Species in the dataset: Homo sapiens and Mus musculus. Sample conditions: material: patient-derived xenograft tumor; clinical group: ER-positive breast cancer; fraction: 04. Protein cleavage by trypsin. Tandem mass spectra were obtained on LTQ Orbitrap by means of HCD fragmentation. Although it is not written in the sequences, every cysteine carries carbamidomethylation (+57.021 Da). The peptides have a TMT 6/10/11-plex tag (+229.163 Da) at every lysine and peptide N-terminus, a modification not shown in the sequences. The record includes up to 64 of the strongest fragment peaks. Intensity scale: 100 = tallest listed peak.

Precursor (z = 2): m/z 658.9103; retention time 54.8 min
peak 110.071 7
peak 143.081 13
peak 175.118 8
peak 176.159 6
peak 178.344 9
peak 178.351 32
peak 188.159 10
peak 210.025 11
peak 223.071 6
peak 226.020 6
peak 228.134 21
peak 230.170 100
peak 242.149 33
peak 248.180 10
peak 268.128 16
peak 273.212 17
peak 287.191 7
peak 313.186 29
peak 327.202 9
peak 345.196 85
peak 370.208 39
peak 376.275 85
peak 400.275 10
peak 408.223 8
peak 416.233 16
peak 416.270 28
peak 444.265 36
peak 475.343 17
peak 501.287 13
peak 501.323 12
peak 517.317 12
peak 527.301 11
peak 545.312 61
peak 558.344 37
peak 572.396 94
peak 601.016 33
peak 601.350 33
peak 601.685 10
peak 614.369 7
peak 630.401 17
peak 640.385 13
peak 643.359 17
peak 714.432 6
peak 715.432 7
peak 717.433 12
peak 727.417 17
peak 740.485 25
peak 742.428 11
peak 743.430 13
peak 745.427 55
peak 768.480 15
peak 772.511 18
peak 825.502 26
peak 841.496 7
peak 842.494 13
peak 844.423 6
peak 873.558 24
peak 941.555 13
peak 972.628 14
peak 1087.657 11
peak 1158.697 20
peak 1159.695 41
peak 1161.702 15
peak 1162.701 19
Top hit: DVTLSPVK
Confidence in the match: 99%
Alternatives: none found
Formula: C54[13C]8H107N11[15N]2O17 | Theoretical neutral mass: 1315.8117 Da | Share of listed intensity explained: 48% | Bond coverage: 6 of 7 | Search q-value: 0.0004 | Protein match: Biorientation of chromosomes in cell division protein 1-like 1 (BOD1L1, Q8NFC6) | Protein positions: 1527-1534 | Organism: Homo sapiens | Stretches of unproven order: L4-S5
Fragment ions:
- 230.170: intact tag
- 345.196: b1
- 376.275: y1
- 416.270: a2
- 444.265: b2
- 475.343: y2
- 517.317: a3
- 527.301: b3-H2O
- 545.312: b3
- 572.396: y3
- 640.385: b4-H2O
- 717.433: a5
- 727.417: b5-H2O
- 745.427: b5
- 772.511: y5
- 873.558: y6
- 941.555: b7
- 972.628: y7